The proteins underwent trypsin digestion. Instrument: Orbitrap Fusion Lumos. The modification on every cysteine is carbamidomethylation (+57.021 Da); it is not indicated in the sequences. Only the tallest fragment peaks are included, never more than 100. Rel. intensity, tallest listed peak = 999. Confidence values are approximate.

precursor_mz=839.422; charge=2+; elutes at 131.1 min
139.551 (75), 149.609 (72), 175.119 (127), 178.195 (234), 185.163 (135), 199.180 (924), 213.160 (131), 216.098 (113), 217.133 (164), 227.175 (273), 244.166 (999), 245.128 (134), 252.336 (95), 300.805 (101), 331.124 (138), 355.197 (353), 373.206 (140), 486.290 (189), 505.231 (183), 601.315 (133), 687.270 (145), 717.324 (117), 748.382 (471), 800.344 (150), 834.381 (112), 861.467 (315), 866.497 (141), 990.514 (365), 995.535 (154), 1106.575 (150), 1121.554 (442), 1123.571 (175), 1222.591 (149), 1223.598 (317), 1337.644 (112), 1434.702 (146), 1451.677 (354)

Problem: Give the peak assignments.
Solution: 244.166 is y2; 373.206 is y3; 486.290 is y4; 601.315 is y5; 748.382 is y6; 861.467 is y7; 990.514 is y8; 1121.554 is y9; 1222.591 is y10; 1451.677 is y12; 227.175 is b2; 1434.702 is b12; 355.197 is y3-18; 717.324 is y12-18^2; 800.344 is b7-17; 199.180 is a2; 216.098 is int NT; 331.124 is int DNT; 505.231 is int EIFD

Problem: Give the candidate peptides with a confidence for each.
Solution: LLDNTMEIFDIEPK
Match probability: 0.99

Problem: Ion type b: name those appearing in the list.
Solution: b2 and b12.

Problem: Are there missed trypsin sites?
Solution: There are none.

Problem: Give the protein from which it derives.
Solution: FERM, ARHGEF and pleckstrin domain-containing protein 2 (FARP2, O94887), residues 50 to 63.

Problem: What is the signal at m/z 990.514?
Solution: m/z: 990.514 | Ion: y8 | Description: the last 8 residues (EIFDIEPK), charge 1+